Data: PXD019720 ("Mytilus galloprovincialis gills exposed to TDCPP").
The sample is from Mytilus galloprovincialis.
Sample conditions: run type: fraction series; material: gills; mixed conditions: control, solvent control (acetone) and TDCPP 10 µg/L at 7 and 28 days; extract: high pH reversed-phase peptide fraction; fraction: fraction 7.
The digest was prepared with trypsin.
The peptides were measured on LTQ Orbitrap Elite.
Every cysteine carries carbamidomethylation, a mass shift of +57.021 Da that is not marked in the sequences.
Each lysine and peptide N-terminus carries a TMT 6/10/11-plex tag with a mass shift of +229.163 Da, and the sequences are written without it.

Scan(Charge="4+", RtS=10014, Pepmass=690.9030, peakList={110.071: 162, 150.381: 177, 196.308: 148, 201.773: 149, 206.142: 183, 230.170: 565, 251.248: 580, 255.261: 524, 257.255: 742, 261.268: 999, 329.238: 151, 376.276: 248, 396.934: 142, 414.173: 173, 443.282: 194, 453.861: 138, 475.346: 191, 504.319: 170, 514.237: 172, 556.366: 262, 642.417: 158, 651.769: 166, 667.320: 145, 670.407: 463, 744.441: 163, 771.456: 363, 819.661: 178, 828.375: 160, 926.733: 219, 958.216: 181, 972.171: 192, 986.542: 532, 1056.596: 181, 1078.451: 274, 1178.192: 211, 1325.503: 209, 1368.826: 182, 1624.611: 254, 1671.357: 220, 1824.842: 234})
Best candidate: VNIGGTTNLLEVMKENNVK
Posterior probability: 90%
Other candidates: nothing close
Elemental formula: C112[13C]12H213N28[15N]3O36S | Matched intensity: 29% | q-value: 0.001 | Source protein: UDP-glucose 4-epimerase (MGAL_10B002216, A0A8B6EYS4) | Taxon: Mytilus galloprovincialis | Neutral mass: 2759.583 Da | Order not shown by the fragments: T7-N8, L9-N17
Peak annotations:
m/z 376.276: y1 +K
m/z 475.346: y2 +V
m/z 329.238: b1 +V
m/z 443.282: b2 +N
m/z 556.366: b3 +I
m/z 670.407: b5 +GG
m/z 771.456: b6 +T
m/z 986.542: b8 +TN
m/z 642.417: a5
m/z 230.170: tag ion